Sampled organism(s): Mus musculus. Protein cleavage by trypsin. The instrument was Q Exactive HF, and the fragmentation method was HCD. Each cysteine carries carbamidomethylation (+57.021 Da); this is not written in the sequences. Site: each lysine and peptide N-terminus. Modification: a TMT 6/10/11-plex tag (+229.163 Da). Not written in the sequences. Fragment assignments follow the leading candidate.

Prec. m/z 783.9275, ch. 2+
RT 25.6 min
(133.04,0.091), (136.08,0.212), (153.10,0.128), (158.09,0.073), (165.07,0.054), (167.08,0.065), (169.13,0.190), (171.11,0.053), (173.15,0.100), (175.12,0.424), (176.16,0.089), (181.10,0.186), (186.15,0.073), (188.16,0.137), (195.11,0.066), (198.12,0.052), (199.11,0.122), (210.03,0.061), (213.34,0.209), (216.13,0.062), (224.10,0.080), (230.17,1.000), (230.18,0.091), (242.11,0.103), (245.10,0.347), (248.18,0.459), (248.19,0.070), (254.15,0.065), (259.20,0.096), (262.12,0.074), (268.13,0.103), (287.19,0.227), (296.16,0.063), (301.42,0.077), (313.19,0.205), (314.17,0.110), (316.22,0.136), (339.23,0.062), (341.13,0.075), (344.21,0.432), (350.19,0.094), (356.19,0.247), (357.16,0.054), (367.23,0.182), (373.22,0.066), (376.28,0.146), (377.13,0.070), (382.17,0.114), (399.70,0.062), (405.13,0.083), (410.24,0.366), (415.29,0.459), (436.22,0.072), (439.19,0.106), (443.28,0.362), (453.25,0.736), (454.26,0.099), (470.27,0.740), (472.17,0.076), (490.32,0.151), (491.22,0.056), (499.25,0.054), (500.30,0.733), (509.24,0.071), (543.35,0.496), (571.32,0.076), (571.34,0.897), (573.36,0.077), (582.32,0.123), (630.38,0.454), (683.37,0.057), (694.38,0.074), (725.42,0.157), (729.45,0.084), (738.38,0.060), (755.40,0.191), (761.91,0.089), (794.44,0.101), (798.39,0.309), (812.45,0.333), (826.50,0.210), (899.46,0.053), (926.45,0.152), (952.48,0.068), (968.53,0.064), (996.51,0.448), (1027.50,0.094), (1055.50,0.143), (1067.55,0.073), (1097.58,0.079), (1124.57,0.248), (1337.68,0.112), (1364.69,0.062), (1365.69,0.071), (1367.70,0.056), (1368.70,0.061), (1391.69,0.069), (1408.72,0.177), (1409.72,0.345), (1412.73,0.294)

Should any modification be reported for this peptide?
No.

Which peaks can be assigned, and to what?
y_1 +R: 175.12
y_3 +PT: 373.22
y_4 +P: 470.27
y_5 +T: 571.32
y_7 +PS: 755.40
y_9 +GS: 899.46
y_10 +P: 996.51
y_11 +A: 1067.55
y_12 +G: 1124.57
b_1 +G: 287.19
b_2 +G: 344.21
b_3 +V: 443.28
b_4 +G: 500.30
b_5 +A: 571.34
b_7 +PG: 725.42
b_8 +S: 812.45
b_11 +PST: 1097.58
y_1-NH3: 158.09
y_3-NH3: 356.19
y_4-NH3: 453.25
y_7-NH3: 738.38
b_8-H2O: 794.44
a_1: 259.20
a_2: 316.22
a_3: 415.29
a_5: 543.35
int TP-CO: 171.11
int TP-H2O: 181.10
int PP: 195.11
int TP: 199.11
int PGS-H2O: 224.10
int PGS: 242.11
int TPP: 296.16
tag ion: 230.17

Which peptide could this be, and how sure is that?
GGVGAPGSPSTPPTR, almost certain, 99%
Probable co-eluting peptide: HSQTDQEPM(+15.99)CPVGM(+15.99)NK (3+, m/z 783.71): y_1 376.28, b_2 454.26, y_2 490.32, b_3 582.32, b_4 683.37, y_4 694.38, b_5 798.39, b_6 926.45, b_7 1055.50